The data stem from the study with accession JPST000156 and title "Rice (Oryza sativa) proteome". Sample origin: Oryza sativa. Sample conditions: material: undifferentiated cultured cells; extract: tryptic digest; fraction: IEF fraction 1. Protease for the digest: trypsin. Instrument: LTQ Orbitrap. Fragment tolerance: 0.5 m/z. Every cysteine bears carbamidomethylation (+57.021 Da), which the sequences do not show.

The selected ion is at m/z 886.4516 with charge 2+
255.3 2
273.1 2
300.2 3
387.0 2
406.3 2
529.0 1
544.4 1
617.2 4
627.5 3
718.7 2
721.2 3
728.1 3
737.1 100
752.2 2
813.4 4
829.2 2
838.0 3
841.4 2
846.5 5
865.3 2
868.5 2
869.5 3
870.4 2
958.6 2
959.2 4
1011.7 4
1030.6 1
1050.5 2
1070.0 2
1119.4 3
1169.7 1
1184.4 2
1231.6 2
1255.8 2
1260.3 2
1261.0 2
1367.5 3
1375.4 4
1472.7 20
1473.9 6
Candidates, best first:
1. WIPDSDVITQVIEEK [99%]
PTMs: none; Calculated monoisotopic mass: 1770.9040 Da; Explained intensity: 69%; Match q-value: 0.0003; Observed mass: 1770.889 Da; Residues the ladder does not order: W1-I2, D4-V7, T9-Q10, V11-I12, E13-K15
Fragment annotation: 300.2 is b2+, 387.0 is y3-H2O+, 617.2 is y5+, 737.1 is y13++, 813.4 is b7+, 846.5 is y7+, 959.2 is y8+, 1367.5 is b12+, 1375.4 is y12+, 1472.7 is y13+